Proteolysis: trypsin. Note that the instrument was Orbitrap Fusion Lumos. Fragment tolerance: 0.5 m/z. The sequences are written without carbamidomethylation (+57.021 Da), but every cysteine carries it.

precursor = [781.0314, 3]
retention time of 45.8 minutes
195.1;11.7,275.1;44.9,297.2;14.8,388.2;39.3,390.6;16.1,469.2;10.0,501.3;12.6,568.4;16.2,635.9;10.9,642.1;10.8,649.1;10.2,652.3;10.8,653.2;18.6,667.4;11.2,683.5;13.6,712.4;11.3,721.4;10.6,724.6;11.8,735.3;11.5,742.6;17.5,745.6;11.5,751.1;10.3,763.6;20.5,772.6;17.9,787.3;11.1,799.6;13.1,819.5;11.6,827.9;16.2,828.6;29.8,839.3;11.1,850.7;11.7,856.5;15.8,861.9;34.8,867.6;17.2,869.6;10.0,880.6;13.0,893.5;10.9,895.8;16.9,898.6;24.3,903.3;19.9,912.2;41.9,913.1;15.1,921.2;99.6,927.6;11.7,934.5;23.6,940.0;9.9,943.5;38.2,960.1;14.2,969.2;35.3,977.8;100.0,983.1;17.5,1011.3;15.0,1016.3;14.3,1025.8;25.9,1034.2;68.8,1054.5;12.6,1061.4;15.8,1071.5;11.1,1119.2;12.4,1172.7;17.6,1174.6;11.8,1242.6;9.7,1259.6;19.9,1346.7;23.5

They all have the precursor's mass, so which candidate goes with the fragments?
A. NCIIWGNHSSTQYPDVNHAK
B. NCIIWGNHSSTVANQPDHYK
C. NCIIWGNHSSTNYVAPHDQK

Answer: A

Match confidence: confident, 99%
Identified fragments: 977.8 y17^2+ | 921.2 y16^2+ | 1034.2 y18^2+ | 275.1 b2 | 388.2 b3 | 943.5 y8 | 1346.7 y12 | 1259.6 y11 | 1172.7 y10 | 742.6 y13^2+ | 827.9 y15^2+ | 568.4 y5 | 683.5 y6 | 799.6 y14^2+ | 1054.5 y9-17 or a9 | 501.3 b4 | 1071.5 y9 | 635.9 b11^2+ | 652.3 y17^3+ | 469.2 y4 | 1242.6 y11-17 or a11